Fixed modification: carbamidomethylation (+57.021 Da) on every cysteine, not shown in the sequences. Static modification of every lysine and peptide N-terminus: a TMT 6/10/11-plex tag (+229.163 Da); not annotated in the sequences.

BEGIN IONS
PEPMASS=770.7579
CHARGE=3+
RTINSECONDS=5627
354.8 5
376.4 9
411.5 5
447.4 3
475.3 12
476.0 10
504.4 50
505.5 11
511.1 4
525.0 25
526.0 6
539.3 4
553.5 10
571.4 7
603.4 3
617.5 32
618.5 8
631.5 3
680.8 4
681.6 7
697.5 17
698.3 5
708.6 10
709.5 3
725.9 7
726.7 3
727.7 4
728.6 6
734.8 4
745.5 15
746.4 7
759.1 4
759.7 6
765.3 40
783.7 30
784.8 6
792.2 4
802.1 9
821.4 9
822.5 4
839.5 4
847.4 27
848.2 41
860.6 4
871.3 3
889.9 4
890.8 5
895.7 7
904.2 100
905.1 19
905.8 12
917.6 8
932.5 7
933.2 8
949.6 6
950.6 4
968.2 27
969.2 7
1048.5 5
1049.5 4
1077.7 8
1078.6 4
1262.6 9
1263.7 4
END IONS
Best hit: EIVHIQVGQCGN[Deamidated]QIGAK [highly likely]; alternatively EIVHIQVGQCGNQ[Deamidated]IGAK [less likely]
Positional isomers that this scan does not fully resolve.
Modified residues: deamidation on N12; Formula: C94[13C]8H170N26[15N]2O30S; Backbone bonds with an ion: 14 of 16; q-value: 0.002; Protein's organism: Sparus aurata
Fragment matches under the best match: y(1)+ = 376.4; y(2)+ = 447.4; b(6)++ = 475.3; y(3)+ = 504.4; y(3)+ M+1 = 505.5; b(7)++ = 525.0; y(8)++ = 539.3; b(8)++ or b(3)-H2O+ = 553.5; b(3)+ = 571.4; y(9)++ = 603.4; y(4)+ = 617.5; y(4)+ M+1 = 618.5; y(11)++ = 681.6; b(10)++ = 697.5; b(4)+ = 708.6; b(4)+ M+1 = 709.5; b(11)++ = 725.9; y(5)-NH3+ = 728.6; y(5)+ or y(12)++ = 745.5; b(12)++ = 783.7; y(13)++ = 802.1; b(5)+ = 821.4; b(5)+ M+1 = 822.5; b(13)++ = 847.4; y(6)+ = 860.6; b(14)++ = 904.2; y(7)+ = 917.6; b(6)+ = 949.6; b(6)+ M+1 = 950.6; b(16)++ = 968.2; y(8)+ = 1077.7; y(8)+ M+1 = 1078.6; y(10)+ = 1262.6; y(10)+ M+1 = 1263.7

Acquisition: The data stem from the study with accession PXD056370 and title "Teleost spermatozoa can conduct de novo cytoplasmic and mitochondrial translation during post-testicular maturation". The sample was obtained from Sparus aurata. Protein digestion was performed with trypsin. Precursors were fragmented using CID. Fragment masses are of low resolution, good to about 0.5 m/z.